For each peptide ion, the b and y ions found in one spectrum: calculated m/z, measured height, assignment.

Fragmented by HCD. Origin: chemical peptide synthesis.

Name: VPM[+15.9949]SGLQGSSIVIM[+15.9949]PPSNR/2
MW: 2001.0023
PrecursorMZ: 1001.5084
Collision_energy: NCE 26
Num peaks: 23
175.119 3 y1+
344.164 2 b3+
431.196 2 b4+
570.299 100 y5+
601.301 7 b6+
717.335 29 y6+
729.360 15 b7+
786.381 2 b8+
830.419 20 y7+
873.413 4 b9+
903.448 5 y17++
929.487 18 y8+
951.974 27 y18++
1042.571 4 y9+
1073.530 11 b11+
1129.603 9 y10+
1172.598 9 b12+
1216.635 5 y11+
1273.657 19 y12+
1285.682 10 b13+
1401.715 9 y13+
1432.717 27 b14+
1658.853 2 y16+

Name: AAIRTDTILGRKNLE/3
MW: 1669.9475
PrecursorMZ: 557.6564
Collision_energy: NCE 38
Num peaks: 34
143.081 11 b2+
148.060 27 y1+
256.166 2 b3+
261.145 9 y2+
314.674 4 b6++
358.706 3 y6++
365.198 8 b7++
375.187 1 y3+
412.267 6 b4+
415.248 14 y7++
471.790 2 y8++
503.282 6 y4+
513.314 3 b5+
522.314 4 y9++
584.844 7 b11++
628.341 73 b6+
630.351 4 y11++
648.891 17 b12++
659.383 4 y5+
705.912 33 b13++
708.402 3 y12++
716.405 66 y6+
729.389 100 b7+
762.454 3 b14++
764.944 13 y13++
800.462 12 y14++
829.489 76 y7+
842.473 29 b8+
942.573 5 y8+
955.557 2 b9+
1012.579 1 b10+
1043.621 2 y9+
1158.648 1 y10+
1259.695 1 y11+

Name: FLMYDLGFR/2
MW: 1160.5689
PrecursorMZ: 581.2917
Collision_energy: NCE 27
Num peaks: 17
175.119 2 y1+
261.160 57 b2+
322.187 1 y2+
379.209 8 y3+
385.695 1 y6++
392.200 6 b3+
451.215 5 y7++
492.293 15 y4+
507.758 1 y8++
555.264 1 b4+
607.320 21 y5+
670.291 1 b5+
770.383 49 y6+
783.375 1 b6+
840.396 1 b7+
901.424 100 y7+
1014.508 8 y8+

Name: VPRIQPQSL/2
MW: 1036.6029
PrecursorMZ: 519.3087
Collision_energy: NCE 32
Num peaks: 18
132.102 11 y1+
197.128 1 b2+
219.134 25 y2+
297.690 13 b5++
346.216 6 b6++
347.193 2 y3+
353.230 6 b3+
410.245 6 b7++
444.245 16 y4+
453.761 7 b8++
466.314 6 b4+
469.775 1 y8++
594.372 100 b5+
691.425 2 b6+
819.484 31 b7+
841.489 2 y7+
906.516 5 b8+
938.542 9 y8+

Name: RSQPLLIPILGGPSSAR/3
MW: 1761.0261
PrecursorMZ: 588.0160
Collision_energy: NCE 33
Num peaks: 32
175.119 4 y1+
235.130 5 b4++
246.156 1 y2+
259.140 5 y5++
287.651 2 y6++
291.672 9 b5++
316.162 1 y7++
333.188 2 y3+
348.214 11 b6++
372.199 12 b3+
372.704 2 y8++
404.756 9 b7++
420.220 3 y4+
453.282 7 b8++
469.252 1 b4+
477.772 18 y10++
517.273 14 y5+
534.314 1 y11++
574.294 23 y6+
582.336 24 b5+
631.316 100 y7+
695.420 84 b6+
744.400 77 y8+
808.504 93 b7+
857.484 15 y9+
905.557 1 b8+
954.537 65 y10+
1018.641 21 b9+
1067.621 2 y11+
1131.725 1 b10+
1188.746 1 b11+
1245.768 1 b12+

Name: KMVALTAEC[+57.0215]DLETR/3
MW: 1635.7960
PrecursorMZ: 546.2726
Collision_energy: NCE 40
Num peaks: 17
175.119 75 y1+
260.143 7 b2+
276.167 100 y2+
359.211 13 b3+
397.179 4 y6++
405.209 61 y3+
430.248 41 b4+
518.293 82 y4+
543.332 35 b5+
633.320 72 y5+
644.380 18 b6+
681.326 5 b12++
715.417 15 b7+
793.351 73 y6+
844.460 8 b8+
922.393 26 y7+
993.431 12 y8+

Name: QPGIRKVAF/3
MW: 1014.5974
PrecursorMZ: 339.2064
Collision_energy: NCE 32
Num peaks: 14
166.086 100 y1+
237.123 19 y2+
310.698 3 y5++
340.714 2 b6++
367.240 54 y6++
390.248 5 b7++
395.750 24 y7++
425.767 16 b8++
444.277 8 y8++
552.325 15 b5+
620.388 5 y5+
680.420 2 b6+
733.472 4 y6+
790.493 10 y7+

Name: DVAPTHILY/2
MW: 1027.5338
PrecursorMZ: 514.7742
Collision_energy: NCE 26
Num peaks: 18
182.081 29 y1+
215.103 100 b2+
286.140 23 b3+
295.165 5 y2+
311.153 1 b6++
367.695 3 b7++
372.208 20 y6++
383.193 1 b4+
407.727 30 y7++
424.237 2 b8++
457.261 1 y8++
545.308 5 y4+
621.299 3 b6+
646.356 3 y5+
734.383 9 b7+
743.409 54 y6+
814.446 63 y7+
847.467 15 b8+

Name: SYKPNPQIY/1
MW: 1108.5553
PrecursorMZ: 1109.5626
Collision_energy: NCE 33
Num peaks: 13
182.081 2 y1+
251.103 2 b2+
379.198 5 b3+
423.224 3 y3+
476.250 12 b4+
520.277 100 y4+
590.293 32 b5+
634.320 7 y5+
687.346 7 b6+
731.372 57 y6+
815.405 13 b7+
859.467 20 y7+
928.489 19 b8+

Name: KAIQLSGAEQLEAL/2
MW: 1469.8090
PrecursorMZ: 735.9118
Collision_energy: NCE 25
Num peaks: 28
132.102 20 y1+
200.139 3 b2+
203.139 51 y2+
313.223 16 b3+
332.182 16 y3+
385.232 2 b8++
441.282 14 b4+
445.266 9 y4+
449.753 12 b9++
513.783 70 b10++
554.366 31 b5+
570.325 75 b11++
573.324 5 y5+
634.846 100 b12++
641.398 14 b6+
670.364 61 b13++
698.420 4 b7+
702.367 3 y6+
769.457 19 b8+
830.425 1 y8+
898.499 25 b9+
917.457 5 y9+
1026.558 69 b10+
1030.542 3 y10+
1139.642 40 b11+
1158.600 2 y11+
1268.684 28 b12+
1339.722 4 b13+

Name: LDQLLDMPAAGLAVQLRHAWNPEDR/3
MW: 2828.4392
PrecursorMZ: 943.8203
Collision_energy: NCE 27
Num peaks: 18
175.119 15 y1+
229.118 5 b2+
357.177 34 b3+
470.261 18 b4+
583.345 7 b5+
698.372 7 b6+
829.412 6 b7+
881.461 8 y15++
916.979 4 y16++
952.498 5 y17++
1001.024 100 y18++
1024.459 4 y8+
1066.545 33 y19++
1100.588 4 b20++
1124.058 53 y20++
1125.561 9 b11+
1180.600 43 y21++
1237.142 10 y22++